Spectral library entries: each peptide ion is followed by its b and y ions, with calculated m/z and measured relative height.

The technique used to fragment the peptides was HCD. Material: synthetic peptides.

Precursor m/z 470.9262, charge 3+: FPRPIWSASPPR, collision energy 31
175.119 = 0.439 y1,
185.116 = 0.162 y3²⁺,
201.118 = 0.158 b3²⁺,
272.172 = 0.342 y2,
369.224 = 0.744 y3,
401.230 = 0.154 b3,
456.257 = 0.948 y4,
527.294 = 0.670 y5,
583.825 = 0.154 y10²⁺,
611.366 = 0.878 b5,
614.326 = 1.000 y6,
632.352 = 0.728 y11²⁺,
797.446 = 0.273 b6,
884.478 = 0.133 b7

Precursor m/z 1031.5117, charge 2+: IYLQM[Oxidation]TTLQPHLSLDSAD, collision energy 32
134.045 = 0.016 y1,
205.082 = 0.044 y2,
277.155 = 1.000 b2,
292.114 = 0.029 y3,
390.239 = 0.172 b3,
407.141 = 0.026 y4,
518.297 = 0.067 b4,
520.225 = 0.016 y5,
607.257 = 0.026 y6,
665.333 = 0.052 b5,
720.341 = 0.072 y7,
766.380 = 0.021 b6,
857.400 = 0.185 y8,
867.428 = 0.048 b7,
893.438 = 0.010 y16²⁺,
954.453 = 0.914 y9,
980.512 = 0.027 b8,
1082.511 = 0.079 y10,
1108.571 = 0.020 b9,
1195.595 = 0.110 y11,
1296.643 = 0.165 y12,
1342.682 = 0.016 b11,
1397.691 = 0.194 y13,
1544.726 = 0.120 y14,
1672.785 = 0.024 y15,
1785.869 = 0.027 y16

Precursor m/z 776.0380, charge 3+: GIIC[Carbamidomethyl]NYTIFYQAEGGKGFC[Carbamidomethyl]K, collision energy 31
147.113 = 0.192 y1,
171.113 = 0.636 b2,
284.197 = 0.336 b3,
307.143 = 0.329 y2,
377.189 = 0.067 y7²⁺,
441.711 = 0.045 y8²⁺,
511.233 = 0.452 y4,
541.258 = 0.173 y10²⁺,
622.790 = 0.226 y11²⁺,
639.328 = 0.066 y5,
696.324 = 0.657 y12²⁺,
752.866 = 0.314 y13²⁺,
753.371 = 1.000 y7,
803.390 = 0.618 y14²⁺,
882.414 = 0.610 y8,
884.922 = 0.458 y15²⁺,
941.943 = 0.420 y16²⁺,
953.451 = 0.966 y9,
1021.959 = 0.684 y17²⁺,
1078.501 = 0.218 y18²⁺,
1081.510 = 0.484 y10,
1244.573 = 0.753 y11,
1245.597 = 0.449 b10,
1391.641 = 0.793 y12,
1504.725 = 0.186 y13,
1605.773 = 0.071 y14

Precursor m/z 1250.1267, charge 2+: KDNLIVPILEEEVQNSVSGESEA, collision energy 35
219.098 = 0.024 y2,
244.129 = 0.085 b2,
306.130 = 0.099 y3,
358.172 = 0.049 b3,
435.172 = 0.012 y4,
471.256 = 0.147 b4,
492.194 = 0.021 y5,
579.226 = 0.110 y6,
584.340 = 0.368 b5,
632.861 = 0.016 b11²⁺,
678.294 = 0.045 y7,
683.409 = 1.000 b6,
697.382 = 0.021 b12²⁺,
765.326 = 0.032 y8,
780.461 = 0.021 b7,
879.369 = 0.014 y9,
893.545 = 0.112 b8,
1006.630 = 0.075 b9,
1007.428 = 0.025 y10,
1135.672 = 0.050 b10,
1264.715 = 0.022 b11,
1393.757 = 0.027 b12,
1492.826 = 0.016 b13

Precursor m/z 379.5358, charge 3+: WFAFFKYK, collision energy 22
147.113 = 0.055 y1,
219.639 = 0.018 y3²⁺,
293.173 = 0.068 y4²⁺,
310.176 = 0.179 y2,
334.155 = 0.028 b2,
366.708 = 0.162 y5²⁺,
402.226 = 0.255 y6²⁺,
405.192 = 0.024 b3,
438.271 = 0.155 y3,
475.760 = 1.000 y7²⁺,
552.261 = 0.005 b4,
585.340 = 0.289 y4,
732.408 = 0.418 y5,
803.445 = 0.161 y6

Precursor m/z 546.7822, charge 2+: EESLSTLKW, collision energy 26
205.097 = 0.326 y1,
259.092 = 0.192 b2,
317.682 = 0.004 y5²⁺,
333.192 = 0.349 y2,
346.124 = 0.062 b3,
374.224 = 0.025 y6²⁺,
417.740 = 0.045 y7²⁺,
446.276 = 0.132 y3,
459.209 = 0.018 b4,
547.324 = 0.307 y4,
634.356 = 1.000 y5,
647.288 = 0.011 b6,
747.440 = 0.142 y6,
760.372 = 0.023 b7,
834.472 = 0.504 y7,
888.467 = 0.020 b8,
963.515 = 0.026 y8

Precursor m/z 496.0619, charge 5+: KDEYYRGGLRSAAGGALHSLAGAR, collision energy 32
175.119 = 0.182 y1,
244.129 = 0.022 b2,
246.156 = 0.014 y2,
303.178 = 0.156 y3,
356.198 = 0.276 y7²⁺,
374.215 = 0.560 y4,
412.741 = 0.019 y8²⁺,
413.547 = 0.008 b10³⁺,
466.237 = 0.012 b12³⁺,
487.299 = 0.401 y5,
505.281 = 0.033 y11²⁺,
527.930 = 0.046 b15³⁺,
540.799 = 0.045 y12²⁺,
541.301 = 0.063 y18³⁺,
551.609 = 0.210 b16³⁺,
574.331 = 1.000 y6,
589.304 = 0.097 b17³⁺,
711.390 = 0.086 y7,
762.881 = 0.163 b14²⁺,
791.392 = 0.091 b15²⁺,
826.911 = 0.398 b16²⁺,
883.453 = 0.033 b17²⁺

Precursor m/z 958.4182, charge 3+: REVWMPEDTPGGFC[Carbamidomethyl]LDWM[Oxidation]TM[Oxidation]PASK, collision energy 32
147.113 = 0.048 y1,
234.145 = 0.202 y2,
305.182 = 0.056 y3,
385.219 = 0.112 b3,
402.235 = 1.000 y4,
549.270 = 0.156 y5,
571.299 = 0.221 b4,
650.318 = 0.142 y6,
702.339 = 0.820 b5,
797.353 = 0.106 y7,
865.373 = 0.080 y15²⁺,
928.435 = 0.148 b7,
983.432 = 0.100 y8,
1043.462 = 0.627 b8,
1098.459 = 0.156 y9,
1144.509 = 0.439 b9,
1211.543 = 0.107 y10,
1355.605 = 0.111 b12,
1371.574 = 0.062 y11,
1502.673 = 0.056 b13,
1890.815 = 0.040 b16

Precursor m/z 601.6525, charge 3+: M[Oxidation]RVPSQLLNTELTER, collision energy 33
175.119 = 0.144 y1,
202.110 = 0.006 b3²⁺,
250.636 = 0.022 b4²⁺,
294.152 = 0.047 b5²⁺,
304.162 = 0.041 y2,
358.181 = 0.120 b6²⁺,
374.695 = 0.007 y6²⁺,
403.212 = 0.193 b3,
405.209 = 0.163 y3,
414.723 = 0.205 b7²⁺,
471.266 = 0.033 b8²⁺,
488.259 = 0.073 y8²⁺,
518.293 = 0.331 y4,
528.287 = 0.007 b9²⁺,
544.801 = 0.012 y9²⁺,
578.811 = 0.012 b10²⁺,
587.297 = 0.123 b5,
647.336 = 0.271 y5,
715.356 = 0.864 b6,
748.384 = 0.356 y6,
750.398 = 0.013 b13²⁺,
828.440 = 0.588 b7,
862.427 = 1.000 y7,
941.524 = 0.116 b8,
975.511 = 0.292 y8,
1055.567 = 0.028 b9,
1088.595 = 0.084 y9

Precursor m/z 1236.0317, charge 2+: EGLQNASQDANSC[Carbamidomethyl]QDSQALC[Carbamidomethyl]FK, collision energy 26
147.113 = 0.063 y1,
187.071 = 0.047 b2,
294.181 = 0.339 y2,
300.155 = 0.073 b3,
428.214 = 0.142 b4,
454.212 = 1.000 y3,
542.257 = 0.123 b5,
567.296 = 0.444 y4,
613.294 = 0.274 b6,
638.333 = 0.497 y5,
700.326 = 0.102 b7,
766.392 = 0.154 y6,
828.385 = 0.114 b8,
853.424 = 0.352 y7,
886.372 = 0.018 y15²⁺,
929.888 = 0.039 y16²⁺,
943.412 = 0.148 b9,
965.407 = 0.020 y17²⁺,
968.451 = 0.292 y8,
1014.449 = 0.115 b10,
1022.428 = 0.066 y18²⁺,
1086.458 = 0.104 y19²⁺,
1096.509 = 0.214 y9,
1128.492 = 0.100 b11,
1143.000 = 0.050 y20²⁺,
1215.524 = 0.048 b12,
1256.540 = 0.272 y10,
1343.572 = 0.427 y11,
1375.554 = 0.014 b13,
1457.615 = 0.422 y12,
1528.652 = 0.302 y13,
1618.640 = 0.046 b15,
1643.679 = 0.338 y14,
1771.737 = 0.128 y15,
1833.730 = 0.016 b17,
1858.769 = 0.315 y16,
1929.807 = 0.110 y17

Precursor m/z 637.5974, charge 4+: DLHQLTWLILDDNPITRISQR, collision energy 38
175.119 = 0.129 y1,
229.118 = 0.039 b2,
303.178 = 0.013 y2,
330.201 = 0.004 y5²⁺,
354.687 = 0.013 b6²⁺,
366.177 = 0.140 b3,
380.725 = 0.007 y6²⁺,
390.210 = 0.049 y3,
437.267 = 0.004 y7²⁺,
447.727 = 0.030 b7²⁺,
485.793 = 0.167 y8²⁺,
494.236 = 0.209 b4,
503.294 = 0.059 y4,
504.269 = 0.024 b8²⁺,
542.815 = 0.812 y9²⁺,
600.328 = 0.478 y10²⁺,
607.320 = 0.183 b5,
657.842 = 0.650 y11²⁺,
674.867 = 0.008 b11²⁺,
708.367 = 0.193 b6,
714.384 = 1.000 y12²⁺,
760.442 = 0.005 y6,
770.926 = 0.495 y13²⁺,
827.468 = 0.095 y14²⁺,
894.447 = 0.116 b7,
920.507 = 0.018 y15²⁺,
1007.531 = 0.095 b8,
1120.615 = 0.017 b9